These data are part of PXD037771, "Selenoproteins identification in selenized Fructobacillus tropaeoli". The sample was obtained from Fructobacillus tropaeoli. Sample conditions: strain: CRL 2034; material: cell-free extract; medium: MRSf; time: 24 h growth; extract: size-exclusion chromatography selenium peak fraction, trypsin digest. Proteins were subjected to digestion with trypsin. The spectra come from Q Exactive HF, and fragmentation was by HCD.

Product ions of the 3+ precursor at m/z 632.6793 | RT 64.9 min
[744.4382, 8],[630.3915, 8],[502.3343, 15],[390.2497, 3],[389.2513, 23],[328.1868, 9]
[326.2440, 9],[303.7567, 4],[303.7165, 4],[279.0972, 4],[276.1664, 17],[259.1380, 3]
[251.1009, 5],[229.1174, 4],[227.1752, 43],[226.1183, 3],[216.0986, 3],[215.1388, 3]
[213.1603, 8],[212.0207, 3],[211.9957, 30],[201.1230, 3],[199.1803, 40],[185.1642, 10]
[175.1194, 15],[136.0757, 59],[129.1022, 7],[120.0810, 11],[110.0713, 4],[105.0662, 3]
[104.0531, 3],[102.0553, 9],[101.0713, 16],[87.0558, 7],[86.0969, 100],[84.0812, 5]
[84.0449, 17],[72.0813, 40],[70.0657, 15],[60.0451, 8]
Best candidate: ILVLDYGSQYNQLITR
Est. probability: 99%
Next best: n/a
Molecular formula: C86H138N22O26; Calculated monoisotopic mass: 1895.0153 Da; Error: +0.4 ppm; Share of listed intensity explained: 82%; Backbone bonds with an ion: 8 of 15; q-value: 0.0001; Species: Fructobacillus tropaeoli; Observed mass: 1895.016 Da; Residues whose order the peaks leave open: L4-Y10
Fragment annotation: 60.05: imm S; 72.08: imm V; 84.04: imm Q-NH3; 86.10: imm L/I; 87.06: imm N; 101.07: imm Q; 136.08: imm Y; 175.12: y1; 185.16: int LV-CO; 199.18: a2; 201.12: int LD-CO; 213.16: int LV; 215.14: int IT; 216.10: int SQ; 227.18: b2; 229.12: int LD; 251.10: int DY-CO; 259.14: y2-NH3; 276.17: y2; 279.10: int DY; 326.24: b3; 328.19: int VLD; 389.25: y3; 502.33: y4; 630.39: y5; 744.44: y6